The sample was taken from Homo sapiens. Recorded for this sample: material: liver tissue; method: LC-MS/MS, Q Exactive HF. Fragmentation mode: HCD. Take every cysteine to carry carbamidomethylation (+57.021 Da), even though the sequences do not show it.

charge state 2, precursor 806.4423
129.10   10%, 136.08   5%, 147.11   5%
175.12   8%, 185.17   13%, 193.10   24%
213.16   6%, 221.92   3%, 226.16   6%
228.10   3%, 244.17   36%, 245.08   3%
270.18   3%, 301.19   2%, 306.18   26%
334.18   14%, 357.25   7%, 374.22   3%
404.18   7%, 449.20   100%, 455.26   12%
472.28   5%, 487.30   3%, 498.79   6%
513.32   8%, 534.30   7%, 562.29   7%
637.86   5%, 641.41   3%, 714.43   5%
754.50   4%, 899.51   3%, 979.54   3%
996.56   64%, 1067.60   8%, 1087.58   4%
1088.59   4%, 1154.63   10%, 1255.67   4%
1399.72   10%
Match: VIGSTSAPGQGGILAQR (secure)
Modified residues: none
Formula: C68H118N22O23
Error: -2.5 ppm
Explained intensity: 34%
Backbone bonds with an ion: 11 of 16
Observed mass: 1610.870 Da
Stretches of unproven order: V1-I2, G9-Q10, G11-I13, A15-Q16
Marked peaks: 175.12 = y1, 374.22 = y3, 487.30 = y4, 714.43 = y7, 899.51 = y9, 996.56 = y10, 498.79 = y10²⁺, 1067.60 = y11, 534.30 = y11²⁺, 1154.63 = y12, 1255.67 = y13, 1399.72 = y15, 213.16 = b2, 270.18 = b3, 979.54 = y10-NH3, 185.17 = a2